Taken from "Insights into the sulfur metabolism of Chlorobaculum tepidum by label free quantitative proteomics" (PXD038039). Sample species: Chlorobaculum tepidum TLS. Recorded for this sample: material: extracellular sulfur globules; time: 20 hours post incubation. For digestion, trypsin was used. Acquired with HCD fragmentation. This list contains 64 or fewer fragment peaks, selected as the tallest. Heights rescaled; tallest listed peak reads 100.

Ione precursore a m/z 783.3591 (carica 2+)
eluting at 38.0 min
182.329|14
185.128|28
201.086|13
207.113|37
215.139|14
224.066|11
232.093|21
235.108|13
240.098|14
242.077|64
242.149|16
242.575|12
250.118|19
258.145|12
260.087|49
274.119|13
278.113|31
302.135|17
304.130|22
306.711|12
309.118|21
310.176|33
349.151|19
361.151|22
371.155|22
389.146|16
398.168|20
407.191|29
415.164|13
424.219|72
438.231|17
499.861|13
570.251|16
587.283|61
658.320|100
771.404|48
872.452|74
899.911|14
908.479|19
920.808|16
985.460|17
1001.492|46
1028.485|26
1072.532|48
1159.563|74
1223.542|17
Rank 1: DGSFSAETIAYNYK (99%)
Modifications: none | Chemical formula: C70H100N16O25 | Monoisotopic mass: 1564.7046 Da | Mass error: -0.6 ppm | Intensity explained: 72% | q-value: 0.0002 | Source protein: LPS-assembly protein LptD central domain-containing protein (CT0523, Q8KF09) | Position in protein: 161-174 | Protein's organism: Chlorobaculum tepidum | Neutral mass: 1564.704 Da
Peak labels: int(IA) 185.128 | int(AE) 201.086 | int(SF-CO) 207.113 | int(TI) 215.139 | a3 232.093 | int(SF) 235.108 | b3-H2O 242.077 | int(YN-CO) 250.118 | b3 260.087 | int(YN) 278.113 | int(AET) 302.135 | y2 310.176 | int(AYN) 349.151 | b4-H2O 389.146 | y3-NH3 407.191 | y3 424.219 | y4-NH3 570.251 | y4 587.283 | y5 658.320 | y6 771.404 | y7 872.452 | y8 1001.492 | y9 1072.532 | y10 1159.563